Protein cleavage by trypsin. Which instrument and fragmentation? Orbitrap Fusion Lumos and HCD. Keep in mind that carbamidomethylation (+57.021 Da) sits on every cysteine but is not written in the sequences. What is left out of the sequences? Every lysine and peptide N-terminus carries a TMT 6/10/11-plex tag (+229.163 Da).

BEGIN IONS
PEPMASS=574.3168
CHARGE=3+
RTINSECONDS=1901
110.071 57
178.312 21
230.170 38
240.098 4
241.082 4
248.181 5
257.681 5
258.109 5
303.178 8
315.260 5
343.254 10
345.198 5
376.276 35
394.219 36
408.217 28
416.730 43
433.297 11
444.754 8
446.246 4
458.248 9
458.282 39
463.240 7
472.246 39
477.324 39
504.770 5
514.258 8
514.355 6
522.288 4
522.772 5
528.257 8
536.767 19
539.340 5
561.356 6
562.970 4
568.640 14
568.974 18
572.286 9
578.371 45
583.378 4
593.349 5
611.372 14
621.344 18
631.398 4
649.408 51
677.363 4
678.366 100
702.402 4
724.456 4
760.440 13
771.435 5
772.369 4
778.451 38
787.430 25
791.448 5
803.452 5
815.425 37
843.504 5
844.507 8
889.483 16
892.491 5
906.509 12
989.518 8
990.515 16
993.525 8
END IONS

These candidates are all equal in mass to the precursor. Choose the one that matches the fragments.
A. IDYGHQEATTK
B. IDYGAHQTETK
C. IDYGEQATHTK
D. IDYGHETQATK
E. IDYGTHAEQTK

Answer: A

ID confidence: confident, 99%
Peaks accounted for: 376.276 = y1+ | 477.324 = y2+ | 578.371 = y3+ | 649.408 = y4+ | 778.451 = y5+ | 906.509 = y6+ | 522.288 = y7++ | 343.254 = b1+ | 458.282 = b2+ | 621.344 = b3+ | 678.366 = b4+ | 815.425 = b5+ | 408.217 = b5++ | 472.246 = b6++ | 536.767 = b7++ | 572.286 = b8++ | 631.398 = y4-H2O+ | 760.440 = y5-H2O+ | 889.483 = y6-NH3+ | 444.754 = y6-H2O++ | 463.240 = b6-H2O++ | 528.257 = b7-NH3++ | 315.260 = a1+ | 593.349 = a3+ | 787.430 = a5+ | 568.640 = prec-NH3+++ | 240.098 = internal-QE-H2O | 258.109 = internal-QE | 110.071 = imm. H | 230.170 = tag ion | 568.974 = prec-NH3+++ isotope